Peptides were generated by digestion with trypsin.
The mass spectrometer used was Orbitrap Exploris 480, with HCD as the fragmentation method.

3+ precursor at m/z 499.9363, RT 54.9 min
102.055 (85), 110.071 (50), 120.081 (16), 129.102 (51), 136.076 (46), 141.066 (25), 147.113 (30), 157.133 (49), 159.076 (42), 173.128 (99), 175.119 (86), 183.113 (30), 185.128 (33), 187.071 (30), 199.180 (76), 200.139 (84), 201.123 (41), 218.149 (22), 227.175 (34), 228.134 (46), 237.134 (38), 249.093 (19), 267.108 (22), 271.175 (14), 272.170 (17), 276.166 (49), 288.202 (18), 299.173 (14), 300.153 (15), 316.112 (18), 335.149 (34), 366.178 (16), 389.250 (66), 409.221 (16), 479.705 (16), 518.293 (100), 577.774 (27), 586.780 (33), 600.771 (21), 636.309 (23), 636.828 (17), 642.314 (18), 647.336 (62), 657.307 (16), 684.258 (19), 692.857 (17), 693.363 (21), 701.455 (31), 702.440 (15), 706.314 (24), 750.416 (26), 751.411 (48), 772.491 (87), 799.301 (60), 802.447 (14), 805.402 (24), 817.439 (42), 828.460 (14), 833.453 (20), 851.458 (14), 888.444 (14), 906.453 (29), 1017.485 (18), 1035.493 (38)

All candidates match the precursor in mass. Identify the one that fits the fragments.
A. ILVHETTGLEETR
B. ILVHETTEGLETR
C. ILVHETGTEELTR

Pick C, ILVHETGTEELTR.

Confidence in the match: near certain
Annotation:
102.055 imm E
110.071 imm H
175.119 y1
199.180 a2
227.175 b2
276.166 y2
366.178 y6-NH3++
389.250 y3
518.293 y4
577.774 y10-H2O++
586.780 y10++
636.309 y11++
647.336 y5
692.857 y12++
693.363 y12++ isotope
750.416 b7
805.402 y7
833.453 b8-H2O
851.458 b8
888.444 y8-H2O
906.453 y8
1017.485 y9-H2O
1035.493 y9